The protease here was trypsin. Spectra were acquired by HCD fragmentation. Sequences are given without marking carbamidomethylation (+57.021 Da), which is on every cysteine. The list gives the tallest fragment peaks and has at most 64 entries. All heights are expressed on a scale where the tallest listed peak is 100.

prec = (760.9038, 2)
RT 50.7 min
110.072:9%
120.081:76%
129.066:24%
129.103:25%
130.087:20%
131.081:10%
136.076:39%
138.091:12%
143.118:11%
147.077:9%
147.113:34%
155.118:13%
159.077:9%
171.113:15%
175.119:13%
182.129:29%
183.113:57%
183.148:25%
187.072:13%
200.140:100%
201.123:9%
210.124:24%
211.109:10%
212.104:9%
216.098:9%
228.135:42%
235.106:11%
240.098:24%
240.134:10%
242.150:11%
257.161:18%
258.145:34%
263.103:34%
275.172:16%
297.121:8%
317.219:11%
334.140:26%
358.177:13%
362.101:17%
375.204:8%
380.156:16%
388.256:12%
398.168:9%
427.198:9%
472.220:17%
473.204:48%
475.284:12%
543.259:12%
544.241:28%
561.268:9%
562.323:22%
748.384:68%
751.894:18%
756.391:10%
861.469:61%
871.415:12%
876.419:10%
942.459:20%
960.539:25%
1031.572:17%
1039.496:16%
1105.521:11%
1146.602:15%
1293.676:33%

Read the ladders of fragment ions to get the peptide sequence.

The precursor appears at m/z 760.9038 with charge 2+; its neutral mass is 1519.793 Da.

Reading from the C-terminal end, the y series starts at water plus a proton (19.018):
y1 147.113: +128.095 = K
y2 275.172: +128.059 = Q
y3 388.256: +113.084 = L/I
y4 475.284: +87.028 = S
y5 562.323: +87.039 = S
y? 748.384: +186.061 = a gap, perhaps W, or A + D, or E + G
y? 861.469: +113.085 = L/I
y? 960.539: +99.070 = V
y? 1031.572: +71.033 = A
y? 1146.602: +115.030 = D
y? 1293.676: +147.074 = F
Subtract the last y ion from the whole peptide (MH+): 227.12 = a gap, perhaps A + R, or L/I + N, or Q + V

b ladder, starting at 1.007 for a proton, read from the N-terminus:
b2 228.135: +227.128 = a gap, perhaps A + R, or L/I + N, or Q + V
b3 375.204: +147.069 = F
b? 561.268: +186.064 = a gap, perhaps W, or A + D, or E + G

Result: [gap 227.128]FDAVL[gap 186.061]SSLQK, incomplete where a mass is shown. Any L could be I.

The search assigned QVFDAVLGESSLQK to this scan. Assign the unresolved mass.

227.128: QV, 227.127 by calculation
186.061: GE, 186.064 by calculation
Calculated mass 1519.788 Da; observed 1519.793 Da.

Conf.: 0.99
Marked peaks: 147.113 y1 +K, 275.172 y2 +Q, 388.256 y3 +L, 475.284 y4 +S, 562.323 y5 +S, 748.384 y7 +GE, 861.469 y8 +L, 960.539 y9 +V, 1031.572 y10 +A, 1146.602 y11 +D, 1293.676 y12 +F, 228.135 b2 +QV, 375.204 b3 +F, 561.268 b5 +DA, 129.103 y1-H2O, 130.087 y1-NH3, 257.161 y2-H2O, 258.145 y2-NH3, 210.124 b2-H2O, 211.109 b2-NH3, 358.177 b3-NH3, 472.220 b4-H2O, 473.204 b4-NH3, 543.259 b5-H2O, 544.241 b5-NH3, 756.391 b7-NH3, 942.459 b9-NH3, 200.140 a2, 751.894 precursor-H2O++, 143.118 int. AV-CO, 159.077 int. DA-CO, 171.113 int. AV, 183.113 int. SL-H2O, 187.072 int. DA, 201.123 int. SL, 235.106 int. FD-CO, 242.150 int. LQ, 263.103 int. FD, 334.140 int. FDA, 120.081 immonium F